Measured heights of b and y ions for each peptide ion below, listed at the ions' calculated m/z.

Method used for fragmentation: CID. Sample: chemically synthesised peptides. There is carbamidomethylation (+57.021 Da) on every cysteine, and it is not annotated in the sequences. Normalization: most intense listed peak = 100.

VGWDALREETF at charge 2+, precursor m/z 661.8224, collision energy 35
267.134 17 y2
341.164 1 y5++
343.176 5 b3
396.177 2 y3
397.706 1 y6++
399.716 4 b7++
433.224 4 y7++
458.203 13 b4
464.238 5 b8++
490.738 2 y8++
525.219 5 y4
528.759 13 b9++
529.241 16 b5
579.283 100 b10++
583.777 14 y9++
612.288 4 y10++
642.325 13 b6
681.320 25 y5
794.404 18 y6
798.426 19 b7
865.441 19 y7
927.468 10 b8
980.468 17 y8
1056.511 48 b9
1157.559 12 b10
1166.548 2 y9
1223.569 4 y10

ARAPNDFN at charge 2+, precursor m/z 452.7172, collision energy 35
133.061 17 y1
228.146 14 b2
280.129 17 y2
299.183 7 b3
313.156 2 b6++
386.690 54 b7++
395.156 7 y3
396.235 14 b4
417.199 3 y7++
510.278 5 b5
606.252 5 y5
625.305 20 b6
677.289 16 y6
772.374 100 b7

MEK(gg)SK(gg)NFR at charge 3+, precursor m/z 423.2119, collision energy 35
175.119 3 y1
252.118 2 b3++
261.090 15 b2
322.187 8 y2
339.688 9 y4++
383.204 27 y5++
416.703 15 b5++
436.230 26 y3
473.724 3 b6++
503.228 14 b3
504.273 100 y6++
547.258 3 b7++
568.794 41 y7++
590.260 2 b4
678.368 1 y4
765.400 2 y5

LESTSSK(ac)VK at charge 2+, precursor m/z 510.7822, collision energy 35
243.134 37 b2
246.181 2 y2
330.166 5 b3
389.719 1 y7++
416.287 2 y3
431.214 2 b4
454.240 4 y8++
503.319 8 y4
590.351 11 y5
691.398 10 y6
778.430 100 y7
874.452 4 b8
907.473 4 y8

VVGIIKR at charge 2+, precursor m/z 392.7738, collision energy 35
175.119 10 y1
199.144 19 b2
256.166 7 b3
293.705 57 y5++
303.214 5 y2
343.240 26 y6++
369.250 5 b4
416.298 24 y3
482.334 3 b5
529.382 5 y4
586.404 100 y5
610.429 4 b6
685.472 4 y6

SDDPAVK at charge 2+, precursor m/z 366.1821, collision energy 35
147.113 11 y1
203.066 44 b2
246.181 3 y2
317.218 1 y3
318.093 19 b3
414.271 32 y4
415.146 5 b4
486.183 2 b5
529.298 100 y5
585.251 15 b6
644.325 8 y6

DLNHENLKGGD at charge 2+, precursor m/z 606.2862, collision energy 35
229.118 6 b2
248.088 8 y3
343.161 2 b3
376.183 31 y4
435.209 35 y8++
480.220 16 b4
482.746 12 b8++
489.267 14 y5
492.231 65 y9++
511.257 29 b9++
539.767 61 b10++
548.773 90 y10++
609.263 4 b5
723.306 27 b6
732.352 35 y7
836.390 100 b7
869.411 35 y8
964.485 24 b8
983.454 12 y9

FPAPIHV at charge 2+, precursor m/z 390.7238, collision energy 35
233.145 2 y4++
245.128 20 b2
255.145 4 y2
268.663 6 y5++
316.166 10 b3
317.190 100 y6++
332.184 28 b6++
368.229 3 y3
465.282 23 y4
526.302 5 b5
536.319 53 y5
633.372 15 y6
663.361 4 b6

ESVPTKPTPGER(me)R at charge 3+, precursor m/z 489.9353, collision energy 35
173.121 2 y2++
217.082 2 b2
314.680 1 y5++
413.730 8 y7++
469.253 24 b9++
474.278 2 y3
477.778 100 y8++
528.301 5 y9++
576.828 96 y10++
626.362 3 y11++
669.878 1 y12++

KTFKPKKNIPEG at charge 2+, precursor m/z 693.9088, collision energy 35
302.135 44 y3
377.218 3 b3
415.219 5 y4
441.756 2 y8++
486.803 2 b8++
505.313 21 b4
543.345 13 b9++
579.338 11 y10++
591.872 18 b10++
602.366 1 b5
629.861 28 y11++
656.393 41 b11++
657.357 12 y6
730.461 5 b6
785.452 2 y7
858.556 6 b7
882.504 48 y8
972.599 3 b8
1010.599 4 y9
1085.683 100 b9
1157.668 6 y10
1258.715 4 y11